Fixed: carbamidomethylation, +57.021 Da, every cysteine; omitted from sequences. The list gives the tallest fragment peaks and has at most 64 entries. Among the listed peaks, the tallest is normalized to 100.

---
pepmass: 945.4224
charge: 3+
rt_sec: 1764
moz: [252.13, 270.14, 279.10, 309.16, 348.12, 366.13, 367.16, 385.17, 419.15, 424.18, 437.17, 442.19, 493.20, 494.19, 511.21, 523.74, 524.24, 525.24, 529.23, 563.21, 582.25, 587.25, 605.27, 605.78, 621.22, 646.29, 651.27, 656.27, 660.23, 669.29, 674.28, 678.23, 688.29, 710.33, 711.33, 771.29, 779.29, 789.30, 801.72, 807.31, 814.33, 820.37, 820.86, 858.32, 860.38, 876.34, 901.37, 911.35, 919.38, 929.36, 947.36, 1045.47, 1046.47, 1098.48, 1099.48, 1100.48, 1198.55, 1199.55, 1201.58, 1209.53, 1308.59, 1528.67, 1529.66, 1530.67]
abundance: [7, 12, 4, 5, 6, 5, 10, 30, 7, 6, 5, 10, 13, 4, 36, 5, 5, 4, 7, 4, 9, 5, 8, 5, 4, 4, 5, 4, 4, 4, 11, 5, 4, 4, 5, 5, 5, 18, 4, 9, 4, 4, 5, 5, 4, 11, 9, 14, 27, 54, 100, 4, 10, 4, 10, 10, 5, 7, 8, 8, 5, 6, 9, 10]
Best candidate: LYGHSSASGANYVSNEVDCLTDFEAK
Estimated probability: 60%
Observed mass: 2833.245 Da
Assignments:
mz,ion
710.33,y6+
1098.48,y9+
860.38,b9+
1045.47,b11+
1308.59,y11-H2O+

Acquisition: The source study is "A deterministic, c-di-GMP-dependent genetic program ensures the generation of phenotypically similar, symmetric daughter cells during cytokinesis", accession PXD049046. Species sampled: Myxococcus xanthus. Experimental condition: material: cells; treatment: biotin 100 µM and cephalexin 35 µg/ml; time: 4 h; medium: 1% CTT liquid medium; extract: streptavidin enrichment of biotinylated proteins, on-bead tryptic digest. The protease here was trypsin. Recorded with HCD fragmentation (instrument: Orbitrap Exploris 480).